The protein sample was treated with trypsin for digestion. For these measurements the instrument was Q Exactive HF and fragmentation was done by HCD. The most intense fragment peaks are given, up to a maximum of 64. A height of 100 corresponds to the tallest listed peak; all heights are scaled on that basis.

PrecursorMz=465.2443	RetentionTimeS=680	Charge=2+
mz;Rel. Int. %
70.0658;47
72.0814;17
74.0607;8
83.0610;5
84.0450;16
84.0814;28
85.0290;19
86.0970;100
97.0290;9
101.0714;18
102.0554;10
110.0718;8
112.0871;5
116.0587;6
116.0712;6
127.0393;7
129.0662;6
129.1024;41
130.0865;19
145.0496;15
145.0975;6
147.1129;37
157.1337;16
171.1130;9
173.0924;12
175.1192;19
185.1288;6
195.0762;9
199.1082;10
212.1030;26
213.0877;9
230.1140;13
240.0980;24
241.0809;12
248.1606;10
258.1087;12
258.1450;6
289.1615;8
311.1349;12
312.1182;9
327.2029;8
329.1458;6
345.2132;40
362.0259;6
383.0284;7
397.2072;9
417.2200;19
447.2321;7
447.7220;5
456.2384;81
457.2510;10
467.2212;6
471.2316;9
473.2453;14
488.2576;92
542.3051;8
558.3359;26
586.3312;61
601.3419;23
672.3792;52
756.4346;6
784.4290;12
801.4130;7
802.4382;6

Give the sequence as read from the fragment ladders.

The precursor at m/z 465.2443 with charge 2+ has a neutral mass of 928.474 Da.

Beginning at water plus a proton (19.018), read the y ions from the C-terminus:
y1 175.1192: +156.1014 = R
y2 289.1615: +114.0423 = N
y3 417.2200: +128.0585 = Q
y4 488.2576: +71.0376 = A
y5 601.3419: +113.0843 = L/I
y6 672.3792: +71.0373 = A
The last y ion falls 257.10 short of MH+, which corresponds to a mass that would fit A + W, or C(+57.02) + P, or E + Q

b ions: N-terminus first, starting mass one proton (1.007):
b2 258.1087: +257.1014 = a mass that would fit A + W, or C(+57.02) + P, or E + Q
b3 329.1458: +71.0371 = A

Sequence with mass gaps: <257.1014>ALAQNR. Each L may be isoleucine.

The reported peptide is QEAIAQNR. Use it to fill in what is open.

257.1014 Da is QE, whose residues add up to 257.101.
The whole peptide comes to 928.473 Da, against 928.474 measured.

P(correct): 99%
Fragment annotation:
86.0970,Imm-L/I
488.2576,y4+
456.2384,prec-H2O++
672.3792,y6+
240.0980,b2-H2O+
601.3419,y5+
175.1192,y1+
417.2200,y3+
101.0714,a1+
84.0450,Imm-E-H2O
157.1337,internal AI-CO
230.1140,a2+
241.0809,b2-NH3+
311.1349,b3-H2O+
258.1087,b2+
102.0554,Imm-E
471.2316,y4-NH3+
312.1182,b3-NH3+
289.1615,y2+
185.1288,internal AI
329.1458,b3+
112.0871,Imm-R-NH3